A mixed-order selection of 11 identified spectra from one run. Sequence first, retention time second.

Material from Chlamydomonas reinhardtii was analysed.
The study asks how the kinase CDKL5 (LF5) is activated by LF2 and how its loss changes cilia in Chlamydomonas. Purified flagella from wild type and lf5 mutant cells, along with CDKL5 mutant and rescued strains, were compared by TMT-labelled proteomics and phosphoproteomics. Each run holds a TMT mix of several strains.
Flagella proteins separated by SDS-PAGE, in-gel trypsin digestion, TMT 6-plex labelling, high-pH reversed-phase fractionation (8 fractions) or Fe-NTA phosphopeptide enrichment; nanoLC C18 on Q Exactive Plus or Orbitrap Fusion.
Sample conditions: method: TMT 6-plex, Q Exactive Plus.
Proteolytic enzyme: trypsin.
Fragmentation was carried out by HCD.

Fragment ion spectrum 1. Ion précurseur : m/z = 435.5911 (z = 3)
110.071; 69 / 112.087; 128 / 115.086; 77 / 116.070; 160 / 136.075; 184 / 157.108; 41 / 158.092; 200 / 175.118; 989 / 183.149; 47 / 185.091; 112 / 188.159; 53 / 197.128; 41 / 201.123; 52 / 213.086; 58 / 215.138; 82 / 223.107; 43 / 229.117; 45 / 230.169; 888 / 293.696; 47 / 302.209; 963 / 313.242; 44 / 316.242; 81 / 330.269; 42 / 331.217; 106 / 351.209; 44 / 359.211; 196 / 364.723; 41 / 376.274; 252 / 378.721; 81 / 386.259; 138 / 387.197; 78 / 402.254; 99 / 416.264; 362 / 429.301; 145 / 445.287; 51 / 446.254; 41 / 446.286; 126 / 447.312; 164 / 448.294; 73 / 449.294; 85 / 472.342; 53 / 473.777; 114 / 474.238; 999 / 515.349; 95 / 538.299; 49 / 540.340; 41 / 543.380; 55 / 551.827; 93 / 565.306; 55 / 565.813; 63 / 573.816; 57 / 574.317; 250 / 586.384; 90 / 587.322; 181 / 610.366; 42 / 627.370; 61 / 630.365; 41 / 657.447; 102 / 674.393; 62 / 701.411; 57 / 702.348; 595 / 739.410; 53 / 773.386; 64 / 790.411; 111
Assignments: immonium R-NH3 = 112.09; y1-H2O = 157.11; y1-NH3 = 158.09; y1 = 175.12; int. DL-CO = 201.12; int. DL = 229.12; intact tag = 230.17; y3-NH3 2+ = 293.70; y3 2+ = 302.21; a1 = 331.22; y4-NH3 2+ = 351.21; b1 = 359.21; y5 2+ = 416.26; int. AK[TMT6plex] = 429.30; y6 2+ = 473.78; b2 = 474.24; y2-NH3 = 515.35; y3-NH3 = 586.38; b3 = 587.32; y4-NH3 = 701.41; b4 = 702.35; b5 = 773.39
First choice: [TMT6plex]-EDLDAK[TMT6plex]R
Match confidence: confident, 99%
Eluted at 146.5 min

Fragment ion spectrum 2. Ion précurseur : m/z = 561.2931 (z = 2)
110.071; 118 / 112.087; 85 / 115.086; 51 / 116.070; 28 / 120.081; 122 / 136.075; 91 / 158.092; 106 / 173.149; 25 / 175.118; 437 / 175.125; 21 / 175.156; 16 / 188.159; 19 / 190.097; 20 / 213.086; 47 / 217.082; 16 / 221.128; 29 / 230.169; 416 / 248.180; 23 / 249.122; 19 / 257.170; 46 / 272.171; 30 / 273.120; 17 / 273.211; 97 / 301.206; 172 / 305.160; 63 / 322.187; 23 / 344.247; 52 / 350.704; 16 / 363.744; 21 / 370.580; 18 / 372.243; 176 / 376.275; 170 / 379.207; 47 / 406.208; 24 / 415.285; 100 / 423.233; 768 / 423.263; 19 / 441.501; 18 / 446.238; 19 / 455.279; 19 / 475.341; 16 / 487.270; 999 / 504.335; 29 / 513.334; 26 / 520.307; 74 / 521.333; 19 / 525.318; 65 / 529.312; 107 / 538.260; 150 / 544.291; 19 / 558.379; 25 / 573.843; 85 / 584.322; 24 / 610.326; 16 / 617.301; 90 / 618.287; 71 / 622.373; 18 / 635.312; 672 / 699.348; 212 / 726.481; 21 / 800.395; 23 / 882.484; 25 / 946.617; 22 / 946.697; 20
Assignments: immonium R-NH3 = 112.09; immonium F = 120.08; y1-NH3 = 158.09; y1 = 175.12; int. DP = 213.09; int. DT = 217.08; int. TF-CO = 221.13; intact tag = 230.17; int. TF = 249.12; a1 = 273.21; b1 = 301.21; y2-NH3 = 305.16; y2 = 322.19; a2 = 344.25; b2 = 372.24; y3-NH3 = 406.21; y3 = 423.23; b3 = 487.27; y4 = 538.26; b4 = 584.32; y5-H2O = 617.30; y5-NH3 = 618.29; y5 = 635.31; b5 = 699.35; b6 = 800.40
First choice: [TMT6plex]-AADPDTFR
Match confidence: confident, 99%
Eluted at 153.1 min

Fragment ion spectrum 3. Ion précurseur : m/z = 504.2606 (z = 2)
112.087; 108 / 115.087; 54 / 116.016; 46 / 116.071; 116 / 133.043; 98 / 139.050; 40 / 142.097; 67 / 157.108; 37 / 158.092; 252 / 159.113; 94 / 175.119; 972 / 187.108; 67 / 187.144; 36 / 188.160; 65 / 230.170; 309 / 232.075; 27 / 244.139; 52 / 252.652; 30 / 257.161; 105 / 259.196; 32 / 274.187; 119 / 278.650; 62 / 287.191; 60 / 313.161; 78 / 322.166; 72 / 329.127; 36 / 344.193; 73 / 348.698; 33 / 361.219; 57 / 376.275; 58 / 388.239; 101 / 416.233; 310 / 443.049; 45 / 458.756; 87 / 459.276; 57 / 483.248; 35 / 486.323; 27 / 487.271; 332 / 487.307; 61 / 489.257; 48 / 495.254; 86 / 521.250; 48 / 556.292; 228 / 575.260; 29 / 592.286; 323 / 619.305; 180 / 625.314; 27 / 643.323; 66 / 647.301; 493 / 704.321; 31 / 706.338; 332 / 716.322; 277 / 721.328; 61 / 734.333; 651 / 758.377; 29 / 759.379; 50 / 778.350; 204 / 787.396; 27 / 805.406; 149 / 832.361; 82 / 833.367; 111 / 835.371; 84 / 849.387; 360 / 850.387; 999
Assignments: immonium R-NH3 = 112.09; immonium C(cam) = 133.04; y1-H2O = 157.11; y1-NH3 = 158.09; int. SV-CO = 159.11; y1 = 175.12; int. SV = 187.11; intact tag = 230.17; int. AC[Carbamidomethyl] = 232.08; y2-NH3 = 257.16; a1 = 259.20; y2 = 274.19; b1 = 287.19; y3-NH3 = 344.19; y3 = 361.22; a2 = 388.24; b2 = 416.23; a3 = 459.28; b3 = 487.27; p-H2O 2+ = 495.25; y4 = 521.25; y5-NH3 = 575.26; y5 = 592.29; a4 = 619.31; b4 = 647.30; a5 = 706.34; b5-H2O = 716.32; y6 = 721.33; b5 = 734.33
First choice: [TMT6plex]-GEAC[Carbamidomethyl]SVR
Match confidence: confident, 99%
Eluted at 89.3 min

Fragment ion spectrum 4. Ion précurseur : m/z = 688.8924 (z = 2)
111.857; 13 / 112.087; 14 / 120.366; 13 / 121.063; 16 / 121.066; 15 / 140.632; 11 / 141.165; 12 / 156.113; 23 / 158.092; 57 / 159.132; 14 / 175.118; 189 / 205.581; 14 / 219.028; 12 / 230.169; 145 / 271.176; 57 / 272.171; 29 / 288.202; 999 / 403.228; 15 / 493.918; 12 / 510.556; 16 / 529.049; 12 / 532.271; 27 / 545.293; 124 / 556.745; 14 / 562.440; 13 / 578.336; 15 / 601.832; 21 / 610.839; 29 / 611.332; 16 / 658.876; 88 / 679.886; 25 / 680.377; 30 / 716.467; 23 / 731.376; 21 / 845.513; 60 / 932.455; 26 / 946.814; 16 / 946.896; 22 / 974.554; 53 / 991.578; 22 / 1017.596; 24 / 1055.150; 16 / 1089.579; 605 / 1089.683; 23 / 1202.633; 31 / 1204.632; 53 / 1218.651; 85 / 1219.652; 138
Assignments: immonium R-NH3 = 112.09; y1-NH3 = 158.09; y1 = 175.12; intact tag = 230.17; y2-NH3 = 271.18; y2 = 288.20; y3 = 403.23; y4 = 532.27; b5 2+ = 545.29; b6 2+ = 601.83; p-H2O 2+ = 679.89; p-NH3 2+ = 680.38; b2 = 716.47; int. K[TMT6plex]EED = 731.38; b3 = 845.51; b4 = 974.55; b5 = 1089.58
First choice: [TMT6plex]-EK[TMT6plex]EEDLR
Match confidence: fairly confident, 90%
Eluted at 137.6 min

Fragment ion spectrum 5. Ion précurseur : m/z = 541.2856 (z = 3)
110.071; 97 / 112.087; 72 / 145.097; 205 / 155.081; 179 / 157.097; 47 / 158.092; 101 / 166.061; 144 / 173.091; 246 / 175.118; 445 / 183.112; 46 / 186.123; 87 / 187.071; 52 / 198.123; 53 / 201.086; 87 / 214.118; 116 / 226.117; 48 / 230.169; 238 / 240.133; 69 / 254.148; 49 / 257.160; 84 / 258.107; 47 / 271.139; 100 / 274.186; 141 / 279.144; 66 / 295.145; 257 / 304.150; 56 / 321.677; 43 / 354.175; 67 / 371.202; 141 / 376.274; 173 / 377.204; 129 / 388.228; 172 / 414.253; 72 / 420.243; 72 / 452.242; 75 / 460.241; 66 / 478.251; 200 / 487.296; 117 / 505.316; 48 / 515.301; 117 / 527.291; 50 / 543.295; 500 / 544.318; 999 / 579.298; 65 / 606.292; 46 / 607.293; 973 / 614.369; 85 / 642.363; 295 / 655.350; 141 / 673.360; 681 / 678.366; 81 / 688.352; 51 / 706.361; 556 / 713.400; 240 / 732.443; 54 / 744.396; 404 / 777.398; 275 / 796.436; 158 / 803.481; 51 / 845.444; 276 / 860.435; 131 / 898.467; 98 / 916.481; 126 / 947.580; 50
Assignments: immonium R-NH3 = 112.09; int. AT-CO = 145.10; int. AT-H2O = 155.08; int. GV = 157.10; y1-NH3 = 158.09; int. AT = 173.09; y1 = 175.12; int. VN-CO = 186.12; int. EG = 187.07; int. AE = 201.09; int. VN = 214.12; intact tag = 230.17; y2-NH3 = 257.16; int. AEG = 258.11; int. GVN = 271.14; y2 = 274.19; y3-NH3 = 371.20; b1 = 377.20; y3 = 388.23; b2-CH4SO = 414.25; b2-H2O = 460.24; b2 = 478.25; y4 = 487.30; y5-NH3 = 527.29; b3-CH4SO = 543.30; y5 = 544.32; a3 = 579.30; b3 = 607.29; b4-CH4SO = 642.36; y6-H2O = 655.35; y6 = 673.36; a4 = 678.37; b4-H2O = 688.35; b4 = 706.36; b5-CH4SO = 713.40; y7 = 744.40; b5 = 777.40; y8 = 845.44; b6-H2O = 860.44; y9-H2O = 898.47; y9 = 916.48
First choice: [TMT6plex]-M[Oxidation]TEVATAEGVNVR
Match confidence: confident, 99%
Eluted at 188.5 min

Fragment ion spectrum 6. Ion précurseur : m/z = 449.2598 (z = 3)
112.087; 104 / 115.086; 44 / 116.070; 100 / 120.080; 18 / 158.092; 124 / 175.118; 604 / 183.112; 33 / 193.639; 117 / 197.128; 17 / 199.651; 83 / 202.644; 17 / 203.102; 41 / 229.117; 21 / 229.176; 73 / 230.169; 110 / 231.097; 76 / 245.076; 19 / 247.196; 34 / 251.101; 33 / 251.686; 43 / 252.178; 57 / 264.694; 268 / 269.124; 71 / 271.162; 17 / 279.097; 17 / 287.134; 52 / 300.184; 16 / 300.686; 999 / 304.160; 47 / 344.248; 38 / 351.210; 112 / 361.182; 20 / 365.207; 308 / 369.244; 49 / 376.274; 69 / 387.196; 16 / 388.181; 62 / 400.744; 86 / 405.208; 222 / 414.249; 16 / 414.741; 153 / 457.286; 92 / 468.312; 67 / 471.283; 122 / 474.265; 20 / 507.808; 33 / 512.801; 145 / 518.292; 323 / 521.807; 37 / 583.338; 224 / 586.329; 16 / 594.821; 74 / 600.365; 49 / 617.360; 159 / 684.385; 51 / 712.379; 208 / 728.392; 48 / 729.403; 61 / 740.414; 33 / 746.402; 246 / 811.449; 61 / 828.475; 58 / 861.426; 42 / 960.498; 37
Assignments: immonium R-NH3 = 112.09; y1-NH3 = 158.09; y1 = 175.12; b1 2+ = 193.64; int. TE-CO = 203.10; int. EV = 229.12; intact tag = 230.17; int. TE = 231.10; int. DE = 245.08; y2-NH3 = 287.13; b3 2+ = 300.69; y2 = 304.16; b4 2+ = 365.21; y3-H2O = 387.20; y3-NH3 = 388.18; y3 = 405.21; b5 2+ = 414.74; b2-NH3 = 468.31; b6 2+ = 471.28; b7-H2O 2+ = 512.80; y4 = 518.29; b7 2+ = 521.81; b3-NH3 = 583.34; b8 2+ = 586.33; b3 = 600.37; y5 = 617.36; b4-NH3 = 712.38; y6-H2O = 728.39; b4 = 729.40; y6 = 746.40; b5-NH3 = 811.45; b5 = 828.48; y7 = 861.43; y8 = 960.50
First choice: [TMT6plex]-RVDEVLTER
Match confidence: confident, 99%
Eluted at 184.7 min

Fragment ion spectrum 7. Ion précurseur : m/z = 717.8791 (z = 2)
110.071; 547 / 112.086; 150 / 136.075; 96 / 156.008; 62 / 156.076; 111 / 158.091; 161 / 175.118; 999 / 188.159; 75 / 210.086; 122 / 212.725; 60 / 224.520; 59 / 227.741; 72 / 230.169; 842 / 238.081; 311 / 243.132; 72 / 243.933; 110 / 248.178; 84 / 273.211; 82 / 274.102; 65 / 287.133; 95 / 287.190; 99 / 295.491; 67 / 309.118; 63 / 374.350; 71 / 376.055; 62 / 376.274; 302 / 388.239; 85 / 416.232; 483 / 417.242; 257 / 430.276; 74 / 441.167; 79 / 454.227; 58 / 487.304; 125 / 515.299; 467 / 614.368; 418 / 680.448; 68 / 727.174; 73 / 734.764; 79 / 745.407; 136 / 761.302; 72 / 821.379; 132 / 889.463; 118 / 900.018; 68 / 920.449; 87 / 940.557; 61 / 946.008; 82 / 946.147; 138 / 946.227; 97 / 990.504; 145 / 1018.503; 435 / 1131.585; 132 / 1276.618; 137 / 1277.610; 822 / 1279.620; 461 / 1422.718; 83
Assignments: immonium R-NH3 = 112.09; y1-NH3 = 158.09; y1 = 175.12; intact tag = 230.17; int. EL = 243.13; int. SGE = 274.10; y2-NH3 = 287.13; b1 = 287.19; a2 = 388.24; b2 = 416.23; y3 = 417.24; a3 = 487.30; b3 = 515.30; b4 = 614.37; b5 = 745.41; y7 = 821.38; b7 = 889.46; y8 = 920.45; a8 = 990.50; b8 = 1018.50; b9 = 1131.59
First choice: [TMT6plex]-GEVVMSGELER
Match confidence: confident, 99%
Eluted at 221.5 min

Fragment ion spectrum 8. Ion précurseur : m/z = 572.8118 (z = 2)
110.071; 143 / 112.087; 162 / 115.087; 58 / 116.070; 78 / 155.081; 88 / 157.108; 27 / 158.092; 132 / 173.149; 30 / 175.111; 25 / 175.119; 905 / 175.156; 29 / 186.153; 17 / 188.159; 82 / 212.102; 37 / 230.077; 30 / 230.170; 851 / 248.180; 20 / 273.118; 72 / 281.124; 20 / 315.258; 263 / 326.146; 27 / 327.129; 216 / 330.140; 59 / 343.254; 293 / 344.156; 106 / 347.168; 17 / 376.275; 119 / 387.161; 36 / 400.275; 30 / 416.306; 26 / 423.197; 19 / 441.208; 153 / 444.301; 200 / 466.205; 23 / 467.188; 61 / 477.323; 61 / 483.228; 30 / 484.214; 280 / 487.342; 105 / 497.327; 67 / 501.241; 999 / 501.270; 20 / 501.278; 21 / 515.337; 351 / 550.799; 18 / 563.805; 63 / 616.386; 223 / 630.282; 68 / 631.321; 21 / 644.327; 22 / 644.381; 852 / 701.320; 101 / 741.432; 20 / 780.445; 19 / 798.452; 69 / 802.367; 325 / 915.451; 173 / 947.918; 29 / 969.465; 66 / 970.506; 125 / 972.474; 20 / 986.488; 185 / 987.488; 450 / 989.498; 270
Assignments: immonium R-NH3 = 112.09; int. PG = 155.08; y1-H2O = 157.11; y1-NH3 = 158.09; y1 = 175.12; int. PGG = 212.10; int. GGD = 230.08; intact tag = 230.17; y2-NH3 = 273.12; a1 = 315.26; int. PGGD = 327.13; y3-NH3 = 330.14; b1 = 343.25; y3 = 347.17; y4-NH3 = 387.16; a2 = 416.31; b2 = 444.30; y5-H2O = 483.23; y5-NH3 = 484.21; a3 = 487.34; b3-H2O = 497.33; y5 = 501.24; b3 = 515.34; p-H2O 2+ = 563.81; a4 = 616.39; y6 = 630.28; b4 = 644.38; y7 = 701.32; b5 = 741.43; b6-H2O = 780.45; b6 = 798.45; y8 = 802.37; b8 = 970.51
First choice: [TMT6plex]-LTAEPGGDR
Match confidence: confident, 99%
Eluted at 148.6 min

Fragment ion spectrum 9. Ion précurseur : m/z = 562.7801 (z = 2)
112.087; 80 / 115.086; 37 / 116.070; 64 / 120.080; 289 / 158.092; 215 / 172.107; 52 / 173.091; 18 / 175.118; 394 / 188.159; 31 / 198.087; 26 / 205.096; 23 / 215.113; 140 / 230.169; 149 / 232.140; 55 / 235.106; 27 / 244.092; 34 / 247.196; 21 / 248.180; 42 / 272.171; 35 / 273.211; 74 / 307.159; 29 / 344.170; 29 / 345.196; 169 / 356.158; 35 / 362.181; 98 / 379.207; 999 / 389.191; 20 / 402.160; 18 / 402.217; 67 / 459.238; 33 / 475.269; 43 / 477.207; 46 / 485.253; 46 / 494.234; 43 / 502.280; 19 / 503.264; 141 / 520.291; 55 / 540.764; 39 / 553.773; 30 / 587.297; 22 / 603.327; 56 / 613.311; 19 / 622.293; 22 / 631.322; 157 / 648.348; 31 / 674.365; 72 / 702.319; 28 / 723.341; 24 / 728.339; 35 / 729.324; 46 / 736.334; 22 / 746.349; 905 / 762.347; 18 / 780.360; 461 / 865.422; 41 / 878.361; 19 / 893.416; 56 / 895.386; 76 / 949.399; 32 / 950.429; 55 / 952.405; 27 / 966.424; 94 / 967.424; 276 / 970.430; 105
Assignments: immonium R-NH3 = 112.09; immonium F = 120.08; y1-NH3 = 158.09; y1 = 175.12; int. FG = 205.10; y2-NH3 = 215.11; intact tag = 230.17; y2 = 232.14; int. QD = 244.09; b1 = 345.20; y3 = 379.21; int. GTQD = 402.16; b2 = 402.22; a3 = 475.27; y4-NH3 = 477.21; b3-H2O = 485.25; y4 = 494.23; b3 = 503.26; p-H2O 2+ = 553.77; a4 = 603.33; b4-H2O = 613.31; y5 = 622.29; b4 = 631.32; y6 = 723.34; b5-H2O = 728.34; b5-NH3 = 729.32; b5 = 746.35; y7-H2O = 762.35; y7 = 780.36; a6 = 865.42; b6 = 893.42; b7 = 950.43
First choice: [TMT6plex]-DGTQDFGR
Match confidence: confident, 99%
Eluted at 141.8 min

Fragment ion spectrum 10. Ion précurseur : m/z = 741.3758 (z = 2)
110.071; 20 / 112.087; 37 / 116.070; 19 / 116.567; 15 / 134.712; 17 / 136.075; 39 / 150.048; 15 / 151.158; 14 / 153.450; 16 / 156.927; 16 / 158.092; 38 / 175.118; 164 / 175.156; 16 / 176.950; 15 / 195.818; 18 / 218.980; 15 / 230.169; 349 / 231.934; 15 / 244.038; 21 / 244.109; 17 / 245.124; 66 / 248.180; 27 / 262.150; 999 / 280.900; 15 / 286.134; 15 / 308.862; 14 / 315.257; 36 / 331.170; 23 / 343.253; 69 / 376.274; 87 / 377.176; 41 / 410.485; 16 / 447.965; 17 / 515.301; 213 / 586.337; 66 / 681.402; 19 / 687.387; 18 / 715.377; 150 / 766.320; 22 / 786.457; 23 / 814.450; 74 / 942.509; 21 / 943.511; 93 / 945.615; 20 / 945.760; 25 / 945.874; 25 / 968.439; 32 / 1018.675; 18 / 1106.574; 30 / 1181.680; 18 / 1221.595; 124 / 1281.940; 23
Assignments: immonium R-NH3 = 112.09; immonium Y = 136.08; y1-NH3 = 158.09; y1 = 175.12; intact tag = 230.17; y2-NH3 = 245.12; y2 = 262.15; a1 = 315.26; b1 = 343.25; y3 = 377.18; b3 = 515.30; b4 = 586.34; a5 = 687.39; b5 = 715.38; a6 = 786.46; b6 = 814.45; b7 = 942.51
First choice: [TMT6plex]-IGDAEVQYDSR
Match confidence: confident, 99%
Eluted at 203.9 min

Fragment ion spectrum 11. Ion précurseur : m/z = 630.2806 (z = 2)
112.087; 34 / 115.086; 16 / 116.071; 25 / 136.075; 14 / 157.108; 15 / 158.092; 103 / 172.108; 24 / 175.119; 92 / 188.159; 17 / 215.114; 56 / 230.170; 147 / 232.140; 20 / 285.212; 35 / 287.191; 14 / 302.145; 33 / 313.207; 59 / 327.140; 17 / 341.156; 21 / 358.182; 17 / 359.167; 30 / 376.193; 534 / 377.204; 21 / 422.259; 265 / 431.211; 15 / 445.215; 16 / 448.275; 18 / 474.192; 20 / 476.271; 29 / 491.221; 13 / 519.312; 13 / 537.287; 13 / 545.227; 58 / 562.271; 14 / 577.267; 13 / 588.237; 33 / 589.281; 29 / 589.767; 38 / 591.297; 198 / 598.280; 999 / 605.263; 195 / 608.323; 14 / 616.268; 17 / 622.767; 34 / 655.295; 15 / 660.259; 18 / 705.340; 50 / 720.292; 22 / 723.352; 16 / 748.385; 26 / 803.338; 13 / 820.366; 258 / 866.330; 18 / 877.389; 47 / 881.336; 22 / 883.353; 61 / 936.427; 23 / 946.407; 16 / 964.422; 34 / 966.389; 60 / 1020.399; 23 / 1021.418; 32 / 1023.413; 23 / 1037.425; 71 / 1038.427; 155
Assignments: immonium R-NH3 = 112.09; immonium Y = 136.08; y1-H2O = 157.11; y1-NH3 = 158.09; y1 = 175.12; y2-NH3 = 215.11; intact tag = 230.17; y2 = 232.14; y3-NH3 = 302.15; y4-H2O = 358.18; y4-NH3 = 359.17; y4 = 376.19; b1 = 377.20; y5-NH3 = 474.19; b2-CH4SO = 476.27; y5 = 491.22; y6-NH3 = 588.24; b3-CH4SO = 591.30; p-CH4SO 2+ = 598.28; y6 = 605.26; b3 = 655.30; b4-CH4SO = 705.34; y7 = 720.29; b5-CH4SO = 820.37; y8-NH3 = 866.33; b6-CH4SO = 877.39; y8 = 883.35; b7-CH4SO = 964.42
First choice: [TMT6plex]-M[Oxidation]YDNDGSGR
Match confidence: confident, 99%
Eluted at 95.8 min